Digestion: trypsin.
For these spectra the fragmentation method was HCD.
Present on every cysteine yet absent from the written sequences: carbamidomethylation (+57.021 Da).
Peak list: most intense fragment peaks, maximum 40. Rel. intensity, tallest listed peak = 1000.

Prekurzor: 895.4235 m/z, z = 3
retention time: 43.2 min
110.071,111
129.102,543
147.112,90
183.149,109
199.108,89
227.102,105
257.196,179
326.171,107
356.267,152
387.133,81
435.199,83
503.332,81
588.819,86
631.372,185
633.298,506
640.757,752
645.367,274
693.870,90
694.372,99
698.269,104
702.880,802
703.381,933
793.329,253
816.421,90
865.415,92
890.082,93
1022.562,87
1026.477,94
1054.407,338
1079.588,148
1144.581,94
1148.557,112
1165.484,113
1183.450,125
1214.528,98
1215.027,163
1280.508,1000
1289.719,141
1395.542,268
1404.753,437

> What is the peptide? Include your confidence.
1. KKVFEKDFGPIDPECTCPTCQK, probability 0.99

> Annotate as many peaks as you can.
129.102 = b2^2, 147.112 = y1, 199.108 = int PT, 227.102 = int PE, 257.196 = b2, 326.171 = int PID, 356.267 = b3, 387.133 = int PEC, 435.199 = y3, 503.332 = b4, 588.819 = b10^2, 633.298 = y5, 640.757 = y10^2, 645.367 = b11^2, 693.870 = b12-18^2, 694.372 = b12-17^2, 698.269 = y11^2, 702.880 = b12^2, 703.381 = b12^2+i, 793.329 = y6, 1022.562 = b8, 1026.477 = b17^2, 1054.407 = y8, 1079.588 = b9, 1183.450 = y9, 1214.528 = y20^2, 1215.027 = y20^2+i, 1280.508 = y10, 1289.719 = b11, 1395.542 = y11, 1404.753 = b12

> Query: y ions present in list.
y1, y3, y5, y6, y8, y9, y10, y11 and y20.

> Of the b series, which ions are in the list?
b2, b3, b4, b8, b9, b10, b11, b12 and b17.

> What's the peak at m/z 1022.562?
You are looking at b8 at m/z 1022.562, which corresponds to the first 8 residues (KKVFEKDF), charge 1+.